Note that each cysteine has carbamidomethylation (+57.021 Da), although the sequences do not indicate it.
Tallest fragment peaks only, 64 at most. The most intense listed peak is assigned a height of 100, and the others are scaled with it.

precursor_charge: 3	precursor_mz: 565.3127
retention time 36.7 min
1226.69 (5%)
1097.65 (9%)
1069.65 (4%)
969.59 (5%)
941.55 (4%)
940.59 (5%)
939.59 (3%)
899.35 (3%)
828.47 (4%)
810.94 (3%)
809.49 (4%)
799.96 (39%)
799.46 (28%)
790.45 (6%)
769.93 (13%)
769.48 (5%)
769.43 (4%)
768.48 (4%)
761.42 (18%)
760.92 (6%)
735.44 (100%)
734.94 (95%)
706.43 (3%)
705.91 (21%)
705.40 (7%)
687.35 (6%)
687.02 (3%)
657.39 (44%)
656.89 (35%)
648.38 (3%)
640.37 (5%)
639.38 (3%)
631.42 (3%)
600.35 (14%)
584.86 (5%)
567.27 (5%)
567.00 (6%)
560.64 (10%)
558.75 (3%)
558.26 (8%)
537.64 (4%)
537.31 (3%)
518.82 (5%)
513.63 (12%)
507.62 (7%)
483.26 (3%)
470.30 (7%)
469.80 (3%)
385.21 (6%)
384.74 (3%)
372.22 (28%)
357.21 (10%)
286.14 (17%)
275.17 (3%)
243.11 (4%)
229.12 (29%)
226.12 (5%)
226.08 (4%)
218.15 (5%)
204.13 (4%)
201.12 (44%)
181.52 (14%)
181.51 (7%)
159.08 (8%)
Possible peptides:
* SAQNQEVAVHLVTLGK [60%]
* none of these [40%]
Measured neutral mass: 1692.916 Da
Peak labels: 159.08 = b2; 201.12 = y4-NH3++; 204.13 = y2

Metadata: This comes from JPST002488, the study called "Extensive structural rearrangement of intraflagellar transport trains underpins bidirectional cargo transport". Source organism: Chlamydomonas reinhardtii. The study determines the structure of retrograde intraflagellar transport trains in Chlamydomonas cilia using cryo-electron tomography and in situ cross-linking mass spectrometry. Cilia from a temperature-sensitive dynein-2 mutant, shifted to the restrictive temperature to enrich retrograde trains, were cross-linked with DSSO during deciliation. Size-exclusion fractions of the digest were analysed by LC-MS in two independent preparations. Sample conditions: strain: CC-4422 (dhc1b-3, mt+); genotype: dhc1b-3 temperature-sensitive dynein-2 heavy chain mutant; material: cilia; treatment: 34 °C for 10 hours, in situ DSSO cross-linking; medium: Tris-acetate-phosphate (TAP); extract: DSSO cross-linked peptides, size exclusion chromatography fraction; fraction: SEC C4. The proteins were cleaved with trypsin. The data come from Orbitrap Eclipse.